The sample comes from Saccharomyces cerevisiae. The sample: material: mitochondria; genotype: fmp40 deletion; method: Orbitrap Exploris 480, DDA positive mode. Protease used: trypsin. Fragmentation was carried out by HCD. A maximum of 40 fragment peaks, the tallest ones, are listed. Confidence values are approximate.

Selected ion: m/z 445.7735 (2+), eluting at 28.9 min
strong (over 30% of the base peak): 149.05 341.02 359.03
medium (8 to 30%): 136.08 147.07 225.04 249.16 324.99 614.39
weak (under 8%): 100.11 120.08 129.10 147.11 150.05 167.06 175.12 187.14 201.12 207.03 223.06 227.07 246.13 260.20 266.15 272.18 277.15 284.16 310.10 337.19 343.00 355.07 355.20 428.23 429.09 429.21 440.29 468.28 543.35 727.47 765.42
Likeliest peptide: YIAPSVIK (99%)
Modifications: none | Molecular formula: C43H71N9O11 | Calculated mass: 889.5273 Da | Mass error: +5.8 ppm | Backbone bonds with an ion: 5 of 7 | From protein: Pentamidine resistance factor, mitochondrial (PNT1, P38969) | Species: Saccharomyces cerevisiae
Peak labels: 136.08 [immonium Y], 249.16 [a2], 614.39 [y6], 543.35 [y5], 129.10 [y1-18], 147.11 [y1], 277.15 [b2], 727.47 [y7], 260.20 [y2], 272.18 [y5^2]